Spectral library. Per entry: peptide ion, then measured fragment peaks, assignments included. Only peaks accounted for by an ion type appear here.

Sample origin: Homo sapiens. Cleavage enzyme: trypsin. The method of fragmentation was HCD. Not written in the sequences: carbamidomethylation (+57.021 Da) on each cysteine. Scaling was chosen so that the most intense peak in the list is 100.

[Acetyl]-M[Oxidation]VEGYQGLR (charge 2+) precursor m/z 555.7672
84.045, 4 = imm E-H2O
86.097, 22 = imm L/I
101.071, 3 = imm Q
102.055, 7 = imm E
136.076, 15 = imm Y
158.092, 5 = y1-NH3
175.119, 21 = y1
190.053, 2 = b1
225.123, 14 = b2-CH4SO
261.126, 26 = a2
271.111, 23 = b2-H2O
288.203, 3 = y2
289.121, 6 = b2
328.198, 2 = y3-NH3
345.224, 17 = y3
349.151, 2 = internal GYQ
354.166, 5 = b3-CH4SO
418.164, 3 = b3
456.256, 6 = y4-NH3
473.283, 15 = y4
523.768, 4 = p-CH4SO²⁺
636.346, 11 = y5
676.341, 2 = y6-NH3
693.367, 72 = y6
804.399, 14 = y7-H2O
822.410, 100 = y7
921.478, 22 = y8
Confidence: 99%

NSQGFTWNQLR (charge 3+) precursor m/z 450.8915
120.081, 18 = imm F
158.093, 4 = y1-NH3
159.092, 78 = imm W
174.088, 6 = a2
175.120, 21 = y1
186.089, 3 = internal QG
202.083, 8 = b2
216.098, 6 = internal SQ
243.110, 6 = internal NQ
249.125, 2 = internal FT
260.140, 7 = internal TW-CO
271.177, 2 = y2-NH3
273.120, 3 = internal SQG
288.135, 8 = internal TW
288.204, 17 = y2
306.146, 3 = internal GFT
312.130, 4 = b3-H2O
313.113, 3 = b3-NH3
330.142, 6 = b3
333.157, 4 = internal QGF
350.184, 8 = y5-NH3²⁺
369.154, 3 = b4-H2O
370.135, 4 = b4-NH3
387.165, 10 = b4
398.252, 3 = y3-H2O
399.236, 5 = y3-NH3
402.180, 3 = internal TWN
416.263, 27 = y3
506.238, 3 = a5
513.280, 22 = y4-NH3
516.222, 3 = b5-H2O
517.210, 4 = b5-NH3
530.307, 100 = y4
534.234, 3 = b5
617.267, 4 = b6-H2O
618.258, 5 = b6-NH3
635.278, 3 = b6
699.363, 11 = y5-NH3
716.386, 32 = y5
817.434, 8 = y6
Confidence: 99%